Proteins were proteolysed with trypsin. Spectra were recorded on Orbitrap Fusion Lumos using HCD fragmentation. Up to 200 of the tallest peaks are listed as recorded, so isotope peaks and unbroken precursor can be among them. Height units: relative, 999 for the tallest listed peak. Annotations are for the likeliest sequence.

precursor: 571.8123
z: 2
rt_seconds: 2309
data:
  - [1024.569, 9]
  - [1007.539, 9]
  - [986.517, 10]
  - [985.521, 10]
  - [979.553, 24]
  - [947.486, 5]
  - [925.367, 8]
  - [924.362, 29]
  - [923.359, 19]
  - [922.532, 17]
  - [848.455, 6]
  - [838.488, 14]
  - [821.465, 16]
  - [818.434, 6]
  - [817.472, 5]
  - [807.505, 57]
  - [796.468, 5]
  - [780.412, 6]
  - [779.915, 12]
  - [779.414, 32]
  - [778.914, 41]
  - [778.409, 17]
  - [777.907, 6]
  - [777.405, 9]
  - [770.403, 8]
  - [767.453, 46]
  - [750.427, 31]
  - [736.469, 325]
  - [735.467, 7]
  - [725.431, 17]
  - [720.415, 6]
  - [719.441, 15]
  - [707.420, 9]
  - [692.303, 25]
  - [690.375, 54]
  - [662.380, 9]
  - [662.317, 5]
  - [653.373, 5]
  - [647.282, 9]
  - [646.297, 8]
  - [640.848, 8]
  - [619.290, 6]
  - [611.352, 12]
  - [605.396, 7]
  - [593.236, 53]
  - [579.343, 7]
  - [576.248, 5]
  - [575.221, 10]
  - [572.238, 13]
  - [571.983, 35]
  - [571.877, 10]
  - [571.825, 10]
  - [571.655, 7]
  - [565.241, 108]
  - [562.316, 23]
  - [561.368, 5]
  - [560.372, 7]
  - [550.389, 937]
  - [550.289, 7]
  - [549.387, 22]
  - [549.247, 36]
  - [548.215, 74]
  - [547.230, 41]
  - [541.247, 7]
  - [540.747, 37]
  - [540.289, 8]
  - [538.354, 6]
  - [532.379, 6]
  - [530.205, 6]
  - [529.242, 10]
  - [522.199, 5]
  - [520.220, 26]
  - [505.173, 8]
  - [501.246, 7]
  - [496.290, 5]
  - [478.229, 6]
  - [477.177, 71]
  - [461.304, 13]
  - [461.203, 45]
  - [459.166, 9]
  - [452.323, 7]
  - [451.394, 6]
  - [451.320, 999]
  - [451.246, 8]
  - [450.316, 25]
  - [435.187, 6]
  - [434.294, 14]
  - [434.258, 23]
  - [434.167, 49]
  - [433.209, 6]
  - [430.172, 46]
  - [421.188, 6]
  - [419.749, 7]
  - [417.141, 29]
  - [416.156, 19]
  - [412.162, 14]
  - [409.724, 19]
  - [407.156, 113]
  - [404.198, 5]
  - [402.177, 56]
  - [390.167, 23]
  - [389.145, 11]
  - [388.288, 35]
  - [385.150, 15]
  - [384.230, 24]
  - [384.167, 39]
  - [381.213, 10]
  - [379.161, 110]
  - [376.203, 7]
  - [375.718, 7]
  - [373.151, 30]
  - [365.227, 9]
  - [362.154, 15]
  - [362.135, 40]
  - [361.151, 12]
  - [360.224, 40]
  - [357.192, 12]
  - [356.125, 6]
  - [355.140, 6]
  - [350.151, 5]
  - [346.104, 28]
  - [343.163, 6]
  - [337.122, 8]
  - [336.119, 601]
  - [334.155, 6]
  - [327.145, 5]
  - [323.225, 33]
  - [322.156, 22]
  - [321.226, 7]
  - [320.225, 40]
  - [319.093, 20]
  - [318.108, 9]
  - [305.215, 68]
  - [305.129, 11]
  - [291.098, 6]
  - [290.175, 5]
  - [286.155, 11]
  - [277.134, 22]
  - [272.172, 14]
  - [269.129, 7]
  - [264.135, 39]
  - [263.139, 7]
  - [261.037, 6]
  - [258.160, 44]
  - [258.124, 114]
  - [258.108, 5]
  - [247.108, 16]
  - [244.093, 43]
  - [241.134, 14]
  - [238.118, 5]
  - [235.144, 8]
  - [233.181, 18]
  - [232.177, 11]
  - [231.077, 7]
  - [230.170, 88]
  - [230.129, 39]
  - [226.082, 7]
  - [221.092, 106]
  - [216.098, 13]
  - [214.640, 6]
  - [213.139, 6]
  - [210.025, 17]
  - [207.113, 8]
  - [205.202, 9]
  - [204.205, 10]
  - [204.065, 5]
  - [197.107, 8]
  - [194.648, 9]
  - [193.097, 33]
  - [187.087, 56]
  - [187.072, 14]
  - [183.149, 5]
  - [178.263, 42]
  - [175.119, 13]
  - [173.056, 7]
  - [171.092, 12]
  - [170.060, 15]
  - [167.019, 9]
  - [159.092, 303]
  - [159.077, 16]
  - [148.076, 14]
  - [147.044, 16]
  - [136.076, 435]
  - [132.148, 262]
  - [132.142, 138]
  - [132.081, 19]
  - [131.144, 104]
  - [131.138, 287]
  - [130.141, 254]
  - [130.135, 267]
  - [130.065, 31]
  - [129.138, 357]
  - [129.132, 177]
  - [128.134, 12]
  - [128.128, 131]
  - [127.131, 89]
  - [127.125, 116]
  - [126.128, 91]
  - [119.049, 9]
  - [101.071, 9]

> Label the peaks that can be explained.
451.320  y1 +K[+304.2071]
550.389  y2 +V
736.469  y3 +W
807.505  y4 +A
922.532  y5 +D
979.553  y6 +G
221.092  b2 +YG
336.119  b3 +D
407.156  b4 +A
593.236  b5 +W
692.303  b6 +V
434.294  y1-NH3
532.379  y2-H2O
719.441  y3-NH3
318.108  b3-H2O
389.145  b4-H2O
575.221  b5-H2O
193.097  a2
379.161  a4
565.241  a5
159.077  internal DA-CO
173.056  internal GD
187.072  internal DA
230.129  internal AW-CO
244.093  internal GDA
258.124  internal AW
258.160  internal WV-CO
286.155  internal WV
357.192  internal AWV
373.151  internal DAW
430.172  internal GDAW
136.076  imm(Y)
159.092  imm(W)
305.215  whole tag
126.128  reporter
127.125  reporter
127.131  reporter
128.128  reporter
128.134  reporter
129.132  reporter
129.138  reporter
130.135  reporter
130.141  reporter
131.138  reporter
131.144  reporter
132.142  reporter
132.148  reporter
337.122  b3 iso1
452.323  y1 iso1

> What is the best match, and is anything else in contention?
1) YGDAWVK[+304.2071]	0.99

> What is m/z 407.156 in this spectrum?
The peak at m/z 407.156 comes from b4, that is, the first 4 residues (YGDA), charge 1+.